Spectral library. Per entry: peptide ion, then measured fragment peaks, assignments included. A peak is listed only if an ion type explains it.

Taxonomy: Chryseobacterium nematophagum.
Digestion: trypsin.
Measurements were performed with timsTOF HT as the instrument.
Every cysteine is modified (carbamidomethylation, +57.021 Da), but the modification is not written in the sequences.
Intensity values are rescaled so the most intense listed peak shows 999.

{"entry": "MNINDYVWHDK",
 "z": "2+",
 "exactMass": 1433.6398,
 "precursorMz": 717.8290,
 "data": {"1434.659": [965, "parent"], "1303.593": [164, "y10"], "1189.569": [447, "y9"], "1172.546": [211, "y9-NH3"], "1076.481": [999, "y8"], "1058.454": [158, "y8-H2O"], "962.442": [664, "y7"], "847.417": [281, "y6"], "708.819": [313, "parent-H2O++"], "684.345": [192, "y5"], "652.308": [229, "y10++"], "586.777": [139, "y9-NH3++"], "585.283": [637, "y4"], "538.745": [209, "y8++"], "399.204": [278, "y3"], "359.172": [254, "b3"]}}
Reliability: 99%

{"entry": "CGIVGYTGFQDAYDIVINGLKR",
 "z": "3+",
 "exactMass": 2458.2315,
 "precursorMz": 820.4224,
 "data": {"2459.239": [319, "parent"], "2242.188": [82, "y20"], "2129.105": [834, "y19"], "2030.042": [999, "y18"], "1973.016": [251, "y17"], "1809.955": [339, "y16"], "1708.901": [210, "y15"], "1504.812": [61, "y13"], "1190.694": [52, "y10"], "1027.625": [81, "y9"], "1007.017": [36, "y18-NH3++"], "912.599": [35, "y8"], "826.448": [65, "y14++"], "799.514": [118, "y7"], "700.448": [150, "y6"], "650.299": [82, "b6"], "631.368": [52, "y11++"], "622.307": [52, "a6"], "587.359": [67, "y5"], "487.234": [41, "b5"], "430.214": [150, "b4"], "402.219": [37, "a4"], "331.144": [341, "b3"], "303.149": [93, "a3"]}}
Reliability: 99%

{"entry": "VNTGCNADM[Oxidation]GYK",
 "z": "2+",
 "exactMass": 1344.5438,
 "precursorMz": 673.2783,
 "data": {"1345.553": [824, "parent"], "1246.489": [354, "y11"], "1132.441": [999, "y10"], "1068.439": [148, "y10-CH4SO"], "1031.393": [466, "y9"], "974.367": [146, "y8"], "967.396": [267, "y9-CH4SO"], "814.335": [480, "y7"], "700.297": [285, "y6"], "700.286": [174, "b7-NH3"], "664.769": [526, "parent-NH3++"], "664.279": [291, "parent-H2O++"], "629.236": [101, "b6-NH3"], "628.254": [362, "b6-H2O"], "614.737": [408, "y11-H2O++"], "565.262": [111, "y5-CH4SO"], "557.718": [241, "y10-H2O++"], "514.229": [197, "y4"], "367.202": [95, "y3"], "355.162": [95, "b4-NH3"], "315.166": [103, "b3"]}}
Reliability: 99%